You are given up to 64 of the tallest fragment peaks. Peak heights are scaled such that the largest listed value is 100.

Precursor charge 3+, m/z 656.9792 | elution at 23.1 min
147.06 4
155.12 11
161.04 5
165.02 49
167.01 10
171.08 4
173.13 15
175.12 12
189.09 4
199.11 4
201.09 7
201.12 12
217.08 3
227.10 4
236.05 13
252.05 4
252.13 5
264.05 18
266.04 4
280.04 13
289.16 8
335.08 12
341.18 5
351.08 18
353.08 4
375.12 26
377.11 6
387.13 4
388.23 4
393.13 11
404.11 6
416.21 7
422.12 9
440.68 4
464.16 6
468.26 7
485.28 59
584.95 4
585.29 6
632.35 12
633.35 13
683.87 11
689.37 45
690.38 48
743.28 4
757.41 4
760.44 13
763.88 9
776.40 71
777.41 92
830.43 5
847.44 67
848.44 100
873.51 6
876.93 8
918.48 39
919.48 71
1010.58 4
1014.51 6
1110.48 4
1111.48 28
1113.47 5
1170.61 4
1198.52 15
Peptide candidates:
- TDPEC[Carbamidomethyl]PVC[Carbamidomethyl]HITATQAIR	highly likely
Modified residues: carbamidomethylation on C5 and carbamidomethylation on C8
Formula: C81H133N25O28S2
Calculated monoisotopic mass: 1967.9193 Da
Precursor error: -1.8 ppm
Matched intensity: 8%
Bond coverage: 8 of 16
Protein match: RNA-binding protein MEX3A (MEX3A, A1L020)
Residues whose order the peaks leave open: T1-D2, P3-E4, P6-V7, T11-I16
Ion assignments: 175.12 y(1), 760.44 y(7), 873.51 y(8), 1010.58 y(9), 1170.61 y(10), 683.87 y(12)^2, 763.88 y(13)^2, 876.93 y(15)^2, 584.95 y(15)^3, 217.08 b(2), 189.09 a(2), 585.29 y(15)^3 M+1

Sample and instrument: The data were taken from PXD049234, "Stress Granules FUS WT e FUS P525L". Sampled organism(s): Homo sapiens. Sample details: material: stress granule immunoprecipitate; genotype: FUS wild type; treatment: anti-GFP pull-down (GFP-G3BP1); stress: sodium arsenite 0.5 mM. The digest was prepared with trypsin. Setup: Orbitrap Exploris 480, HCD.